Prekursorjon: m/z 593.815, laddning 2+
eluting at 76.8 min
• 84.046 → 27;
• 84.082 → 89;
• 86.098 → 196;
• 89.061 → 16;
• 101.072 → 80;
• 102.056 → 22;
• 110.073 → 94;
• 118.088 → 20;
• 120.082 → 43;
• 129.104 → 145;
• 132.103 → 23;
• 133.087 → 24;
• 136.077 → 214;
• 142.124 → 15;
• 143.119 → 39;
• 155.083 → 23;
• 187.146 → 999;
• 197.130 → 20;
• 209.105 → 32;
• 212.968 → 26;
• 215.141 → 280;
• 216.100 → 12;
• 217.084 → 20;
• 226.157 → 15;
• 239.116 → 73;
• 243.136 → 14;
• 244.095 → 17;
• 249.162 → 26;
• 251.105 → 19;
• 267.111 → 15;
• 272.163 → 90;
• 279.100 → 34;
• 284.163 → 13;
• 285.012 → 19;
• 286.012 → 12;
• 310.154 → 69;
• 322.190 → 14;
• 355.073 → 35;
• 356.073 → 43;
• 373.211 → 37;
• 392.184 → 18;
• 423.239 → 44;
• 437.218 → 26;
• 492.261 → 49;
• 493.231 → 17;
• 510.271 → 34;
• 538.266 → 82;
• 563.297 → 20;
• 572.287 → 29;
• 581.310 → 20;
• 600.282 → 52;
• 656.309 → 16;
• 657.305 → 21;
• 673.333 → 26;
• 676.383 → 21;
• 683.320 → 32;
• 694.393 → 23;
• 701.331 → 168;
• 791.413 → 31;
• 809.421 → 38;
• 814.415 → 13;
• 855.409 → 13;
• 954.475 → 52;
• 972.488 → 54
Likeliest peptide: TLYDIAHTPGV, 99%
Intensity explained: 69%
Backbone bonds with an ion: 8 of 10
Measured neutral mass: 1185.615 Da
Order not fixed by the main ion series: T1-L2, P9-G10
Fragment matches:
• 84.046 → 27 ?;
• 84.082 → 89 ?;
• 86.098 → 196 imm L/I;
• 89.061 → 16 ?;
• 101.072 → 80 ?;
• 102.056 → 22 ?;
• 110.073 → 94 imm H;
• 118.088 → 20 y1;
• 120.082 → 43 ?;
• 129.104 → 145 ?;
• 132.103 → 23 ?;
• 133.087 → 24 ?;
• 136.077 → 214 imm Y;
• 142.124 → 15 ?;
• 143.119 → 39 ?;
• 155.083 → 23 int PG;
• 187.146 → 999 a2;
• 197.130 → 20 b2-H2O;
• 209.105 → 32 int AH;
• 212.968 → 26 ?;
• 215.141 → 280 b2;
• 216.100 → 12 ?;
• 217.084 → 20 ?;
• 226.157 → 15 ?;
• 239.116 → 73 int HT;
• 243.136 → 14 ?;
• 244.095 → 17 ?;
• 249.162 → 26 ?;
• 251.105 → 19 int YD-CO;
• 267.111 → 15 ?;
• 272.163 → 90 y3;
• 279.100 → 34 int YD;
• 284.163 → 13 ?;
• 285.012 → 19 ?;
• 286.012 → 12 ?;
• 310.154 → 69 int AHT;
• 322.190 → 14 int IAH;
• 355.073 → 35 ?;
• 356.073 → 43 ?;
• 373.211 → 37 y4;
• 392.184 → 18 int LYD;
• 423.239 → 44 int IAHT;
• 437.218 → 26 int DIAH;
• 492.261 → 49 y5-H2O;
• 493.231 → 17 b4;
• 510.271 → 34 y5;
• 538.266 → 82 ?;
• 563.297 → 20 y6-H2O;
• 572.287 → 29 ?;
• 581.310 → 20 y6;
• 600.282 → 52 ?;
• 656.309 → 16 ?;
• 657.305 → 21 ?;
• 673.333 → 26 ?;
• 676.383 → 21 y7-H2O;
• 683.320 → 32 ?;
• 694.393 → 23 y7;
• 701.331 → 168 ?;
• 791.413 → 31 y8-H2O;
• 809.421 → 38 y8;
• 814.415 → 13 b7;
• 855.409 → 13 ?;
• 954.475 → 52 y9-H2O;
• 972.488 → 54 y9

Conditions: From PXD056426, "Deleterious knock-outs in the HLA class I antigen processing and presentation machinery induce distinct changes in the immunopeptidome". organism=Homo sapiens. Sample details: strain: HAP1; material: cultured cells; extract: HLA class I immunopeptides (W6/32 immunoprecipitation). These peptides were analyzed without prior protease digestion. MS2 spectra: HCD, acquired on Q Exactive HF.